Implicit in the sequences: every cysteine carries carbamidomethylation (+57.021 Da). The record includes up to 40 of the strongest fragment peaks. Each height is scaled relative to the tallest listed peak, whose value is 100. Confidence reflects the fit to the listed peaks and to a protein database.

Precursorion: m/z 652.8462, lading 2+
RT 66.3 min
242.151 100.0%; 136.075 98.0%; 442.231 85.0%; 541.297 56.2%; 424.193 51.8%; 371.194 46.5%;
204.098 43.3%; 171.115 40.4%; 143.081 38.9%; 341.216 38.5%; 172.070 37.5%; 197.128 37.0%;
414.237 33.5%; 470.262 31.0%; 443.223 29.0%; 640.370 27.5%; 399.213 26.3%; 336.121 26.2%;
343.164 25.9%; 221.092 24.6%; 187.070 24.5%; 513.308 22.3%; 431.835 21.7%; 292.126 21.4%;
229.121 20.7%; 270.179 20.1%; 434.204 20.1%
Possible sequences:
- AAVEAVVLQYGNA - 50%
- AAVEAVVIQYGNA - 50%
The sequence fits with Ile and with Leu.
Precursor neutral mass: 1303.678 Da
Fragment annotation, assuming the first:
Imm-Y	136.08
b2	143.08
int AV	171.12
int GN	172.07
y2-NH3	187.07
y2	204.10
int YG	221.09
int VE	229.12
b3	242.15
b4	371.19
a5	414.24
b5	442.23
a6	513.31
b6	541.30
b7	640.37

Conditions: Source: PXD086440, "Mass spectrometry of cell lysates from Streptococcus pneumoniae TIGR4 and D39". Species listed for the study: Streptococcus pneumoniae TIGR4 and Streptococcus pneumoniae D39. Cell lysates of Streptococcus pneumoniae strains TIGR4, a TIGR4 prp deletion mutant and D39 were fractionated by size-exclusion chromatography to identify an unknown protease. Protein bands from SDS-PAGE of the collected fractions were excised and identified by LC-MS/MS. Sample conditions: strain: D39; genotype: wild type; material: cell lysate; extract: size-exclusion fractions 4-5, >10 kDa, SDS-PAGE band. Enzyme: trypsin. These spectra were measured on Q Exactive HF.